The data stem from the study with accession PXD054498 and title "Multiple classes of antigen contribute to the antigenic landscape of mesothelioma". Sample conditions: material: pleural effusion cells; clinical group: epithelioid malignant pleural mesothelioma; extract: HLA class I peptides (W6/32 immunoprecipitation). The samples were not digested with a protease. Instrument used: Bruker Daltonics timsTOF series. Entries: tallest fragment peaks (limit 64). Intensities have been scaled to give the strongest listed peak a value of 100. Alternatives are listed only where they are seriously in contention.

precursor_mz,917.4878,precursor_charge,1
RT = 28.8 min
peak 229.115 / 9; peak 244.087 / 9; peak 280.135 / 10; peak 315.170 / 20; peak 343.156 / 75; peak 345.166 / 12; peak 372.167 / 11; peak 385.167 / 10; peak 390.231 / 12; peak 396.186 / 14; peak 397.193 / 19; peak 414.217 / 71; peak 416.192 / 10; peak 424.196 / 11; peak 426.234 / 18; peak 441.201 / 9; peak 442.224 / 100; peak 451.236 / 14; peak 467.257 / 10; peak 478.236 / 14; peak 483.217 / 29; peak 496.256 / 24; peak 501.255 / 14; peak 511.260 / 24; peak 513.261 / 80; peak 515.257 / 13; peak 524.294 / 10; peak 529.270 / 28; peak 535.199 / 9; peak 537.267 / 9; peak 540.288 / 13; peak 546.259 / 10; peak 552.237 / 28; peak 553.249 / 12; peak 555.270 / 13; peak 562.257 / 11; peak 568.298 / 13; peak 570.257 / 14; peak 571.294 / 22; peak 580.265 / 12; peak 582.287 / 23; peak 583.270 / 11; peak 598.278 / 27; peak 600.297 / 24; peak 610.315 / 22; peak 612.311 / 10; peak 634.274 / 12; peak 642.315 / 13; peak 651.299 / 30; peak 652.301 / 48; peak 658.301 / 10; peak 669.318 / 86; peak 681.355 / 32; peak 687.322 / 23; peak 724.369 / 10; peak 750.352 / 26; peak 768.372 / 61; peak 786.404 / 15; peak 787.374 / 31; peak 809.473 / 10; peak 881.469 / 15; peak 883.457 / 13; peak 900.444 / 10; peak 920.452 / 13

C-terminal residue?
It is leucine or isoleucine (L/I).

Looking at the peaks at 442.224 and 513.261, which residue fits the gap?
The interval measures 71.037 and matches alanine (A), residue mass 71.037.

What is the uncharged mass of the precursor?
Applying (m/z − 1.00728) × 1 yields 916.481 Da.

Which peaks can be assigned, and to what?
229.115: b2; 343.156: b3; 442.224: b4; 513.261: b5; 582.287: b6-H2O; 583.270: b6-NH3; 600.297: b6; 669.318: b7-H2O; 687.322: b7; 768.372: b8-H2O

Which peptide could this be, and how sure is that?
VENVASSVL
ID confidence: very high, 99%

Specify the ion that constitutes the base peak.
Peak at m/z 442.224, assigned b4: the first 4 residues (VENV), charge 1+.